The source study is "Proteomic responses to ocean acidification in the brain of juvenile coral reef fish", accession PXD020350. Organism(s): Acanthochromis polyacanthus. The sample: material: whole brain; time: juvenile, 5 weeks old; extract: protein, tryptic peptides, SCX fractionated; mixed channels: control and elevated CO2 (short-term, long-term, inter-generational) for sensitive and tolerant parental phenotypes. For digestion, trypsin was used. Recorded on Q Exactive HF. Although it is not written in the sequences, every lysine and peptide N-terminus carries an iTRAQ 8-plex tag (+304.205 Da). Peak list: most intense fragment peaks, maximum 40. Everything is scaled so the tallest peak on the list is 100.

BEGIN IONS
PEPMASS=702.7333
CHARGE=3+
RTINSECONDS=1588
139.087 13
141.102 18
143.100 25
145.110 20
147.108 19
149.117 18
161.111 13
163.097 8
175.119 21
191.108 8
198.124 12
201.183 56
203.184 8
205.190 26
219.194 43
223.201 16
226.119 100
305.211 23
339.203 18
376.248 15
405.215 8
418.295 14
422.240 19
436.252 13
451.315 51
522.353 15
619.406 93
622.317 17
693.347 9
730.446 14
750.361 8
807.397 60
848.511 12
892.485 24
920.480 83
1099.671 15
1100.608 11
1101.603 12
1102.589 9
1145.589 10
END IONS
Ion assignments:
- y1, 451.315
- y2, 522.353
- y3, 619.406
- y5, 848.511
- b1, 436.252
- b3, 622.317
- b4, 693.347
- b6, 807.397
- b7, 920.480
- b9, 1145.589
- y4-NH3, 730.446
- a7, 892.485
- internal-LPQ, 339.203
- cleaved tag, 305.211
Rank 1: MADAGGLPQLTQPAK
Posterior probability: 99%
Other contenders: none
Modifications: only the fixed ones | Calculated monoisotopic mass: 2105.1764 Da | Intensity explained: 45% | Bonds covered: 10 of 14 | Protein: Protein NDRG2 (A0A3Q1EL78) | Protein's organism: Acanthochromis polyacanthus | Neutral mass: 2105.178 Da | Residues the ladder does not order: A2-D3, P8-Q9, T11-Q12